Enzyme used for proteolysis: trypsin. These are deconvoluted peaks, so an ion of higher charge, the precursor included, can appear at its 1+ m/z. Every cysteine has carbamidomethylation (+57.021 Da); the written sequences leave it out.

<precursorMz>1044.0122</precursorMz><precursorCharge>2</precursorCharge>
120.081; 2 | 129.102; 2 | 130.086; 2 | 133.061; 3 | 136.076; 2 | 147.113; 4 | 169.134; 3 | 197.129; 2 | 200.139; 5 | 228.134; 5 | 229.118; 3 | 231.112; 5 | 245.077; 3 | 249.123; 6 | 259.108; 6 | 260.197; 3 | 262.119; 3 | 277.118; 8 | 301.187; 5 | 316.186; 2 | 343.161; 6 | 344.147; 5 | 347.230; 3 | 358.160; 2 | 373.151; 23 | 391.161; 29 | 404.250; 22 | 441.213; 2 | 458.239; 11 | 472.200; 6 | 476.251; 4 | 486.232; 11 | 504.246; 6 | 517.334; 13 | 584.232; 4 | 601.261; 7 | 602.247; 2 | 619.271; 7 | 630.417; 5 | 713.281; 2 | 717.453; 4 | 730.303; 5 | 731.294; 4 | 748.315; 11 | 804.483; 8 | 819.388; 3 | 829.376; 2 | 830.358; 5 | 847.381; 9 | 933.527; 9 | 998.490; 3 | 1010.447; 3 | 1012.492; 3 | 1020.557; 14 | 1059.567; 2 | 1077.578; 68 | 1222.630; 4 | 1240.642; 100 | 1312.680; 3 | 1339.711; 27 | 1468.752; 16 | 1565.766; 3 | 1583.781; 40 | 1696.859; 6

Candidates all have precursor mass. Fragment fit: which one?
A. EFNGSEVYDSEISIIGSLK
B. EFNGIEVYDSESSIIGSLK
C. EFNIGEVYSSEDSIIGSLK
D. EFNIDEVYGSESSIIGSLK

D fits best. Matched b and y ions per candidate: 10 for A, 13 for B, 12 for C and 23 for D.

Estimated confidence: secure, 99%
Peaks accounted for:
y(1) 147.113
y(2) 260.197
y(3) 347.230
y(4) 404.250
y(5) 517.334
y(6) 630.417
y(7) 717.453
y(8) 804.483
y(9) 933.527
y(10) 1020.557
y(11) 1077.578
y(12) 1240.642
y(13) 1339.711
y(14) 1468.752
y(15) 1583.781
y(16) 1696.859
b(2) 277.118
b(3) 391.161
b(4) 504.246
b(5) 619.271
b(6) 748.315
b(7) 847.381
b(8) 1010.447
y(1)-H2O 129.102
y(1)-NH3 130.086
y(11)-H2O 1059.567
y(12)-H2O 1222.630
y(15)-H2O 1565.766
b(2)-H2O 259.108
b(3)-H2O 373.151
b(4)-H2O 486.232
b(5)-H2O 601.261
b(5)-NH3 602.247
b(6)-H2O 730.303
b(6)-NH3 731.294
b(7)-H2O 829.376
b(7)-NH3 830.358
a(2) 249.123
a(4) 476.251
a(7) 819.388
int(NI-CO) 200.139
int(NI) 228.134
int(ID) 229.118
int(DE) 245.077
int(FN) 262.119
int(NID) 343.161
int(DEV) 344.147
int(IDE) 358.160
int(NIDE) 472.200
F immonium 120.081
Y immonium 136.076